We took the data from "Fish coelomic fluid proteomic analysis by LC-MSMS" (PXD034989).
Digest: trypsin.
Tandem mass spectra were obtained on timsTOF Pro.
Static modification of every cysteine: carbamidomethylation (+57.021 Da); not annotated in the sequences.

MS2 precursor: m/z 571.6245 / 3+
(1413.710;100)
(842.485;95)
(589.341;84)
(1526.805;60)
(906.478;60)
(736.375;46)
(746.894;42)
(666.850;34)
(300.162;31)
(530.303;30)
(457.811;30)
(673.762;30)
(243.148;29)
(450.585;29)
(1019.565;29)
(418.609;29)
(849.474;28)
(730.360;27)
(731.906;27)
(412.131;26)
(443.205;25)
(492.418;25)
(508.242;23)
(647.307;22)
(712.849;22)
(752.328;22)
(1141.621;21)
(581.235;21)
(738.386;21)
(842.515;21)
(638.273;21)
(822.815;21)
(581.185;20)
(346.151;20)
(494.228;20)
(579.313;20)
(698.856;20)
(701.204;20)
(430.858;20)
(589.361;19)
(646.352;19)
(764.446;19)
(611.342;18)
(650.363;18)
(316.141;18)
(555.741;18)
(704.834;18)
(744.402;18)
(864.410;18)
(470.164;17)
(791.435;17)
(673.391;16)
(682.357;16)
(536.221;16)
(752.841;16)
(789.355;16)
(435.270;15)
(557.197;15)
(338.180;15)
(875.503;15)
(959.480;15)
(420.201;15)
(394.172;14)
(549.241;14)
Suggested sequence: GELQEHLGIM[+15.9949]GPFIR
Chance of being right: 0.90
Modified residues: oxidation on M10
Elemental formula: C76H121N21O22S
Theoretical neutral mass: 1711.8716 Da
Error: -11.6 ppm
Bond coverage: 8 of 14
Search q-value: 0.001
Neutral mass: 1711.852 Da
Interpreted peaks: y3 435.270, y5 589.341, y12-NH3 2+ 698.856, b13-NH3 2+ 704.834, y6 736.375, y8-CH4SO 842.485, y7 849.474, b8 864.410, y8 906.478, b9-H2O 959.480, y9 1019.565, y12 1413.710, y13 1526.805